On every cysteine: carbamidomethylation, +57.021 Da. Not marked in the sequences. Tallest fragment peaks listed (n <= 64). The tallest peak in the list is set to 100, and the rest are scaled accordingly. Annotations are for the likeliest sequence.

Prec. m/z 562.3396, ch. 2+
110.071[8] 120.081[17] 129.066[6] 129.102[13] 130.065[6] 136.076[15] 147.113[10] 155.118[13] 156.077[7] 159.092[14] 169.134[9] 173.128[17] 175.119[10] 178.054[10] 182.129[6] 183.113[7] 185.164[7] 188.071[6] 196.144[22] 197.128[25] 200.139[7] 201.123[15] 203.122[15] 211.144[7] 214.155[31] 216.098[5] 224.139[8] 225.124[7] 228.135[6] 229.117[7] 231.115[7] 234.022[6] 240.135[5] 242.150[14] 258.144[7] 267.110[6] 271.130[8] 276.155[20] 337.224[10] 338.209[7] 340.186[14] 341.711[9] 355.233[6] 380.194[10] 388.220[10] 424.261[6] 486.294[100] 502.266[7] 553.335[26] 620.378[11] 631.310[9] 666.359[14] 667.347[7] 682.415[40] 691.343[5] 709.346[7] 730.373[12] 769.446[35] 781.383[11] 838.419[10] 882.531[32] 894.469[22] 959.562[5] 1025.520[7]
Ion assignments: y1 +K = 147.113 | y2 +E = 276.155 | y4 +PI = 486.294 | y6 +PV = 682.415 | y6^2 = 341.711 | y7 +S = 769.446 | y8 +L = 882.531 | b2 +QL = 242.150 | b3 +L = 355.233 | y1-H2O = 129.102 | y2-H2O = 258.144 | b2-H2O = 224.139 | b2-NH3 = 225.124 | b3-H2O = 337.224 | b3-NH3 = 338.209 | b6-H2O = 620.378 | b9-H2O = 959.562 | a2 = 214.155 | precursor-H2O^2 = 553.335 | PV-CO internal = 169.134 | LS-CO internal = 173.128 | LS-H2O internal = 183.113 | PV internal = 197.128 | LS internal = 201.123 | PI internal = 211.144 | PIE internal = 340.186
Rank 1: QLLSPVPIEK
Estimated confidence: 99%
PTMs: none; Formula: C52H90N12O15; Error: -0.2 ppm; Cleavages seen: 6 of 9; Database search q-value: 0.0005; From protein: Scm-like with four MBT domains protein 2 (Sfmbt2, Q5DTW2); Residues: 494-503; Species: Mus musculus; Order taken from the database: Q1-L2, P5-V6, P7-I8

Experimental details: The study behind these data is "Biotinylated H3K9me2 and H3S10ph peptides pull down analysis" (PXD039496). The origin of the sample is Mus musculus. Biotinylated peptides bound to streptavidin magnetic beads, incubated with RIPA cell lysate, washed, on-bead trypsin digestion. Proteins were cut into peptides with trypsin. Mass spectrometer used: Orbitrap Fusion Lumos. The software merged each recognised isotope cluster into one peak at charge 1.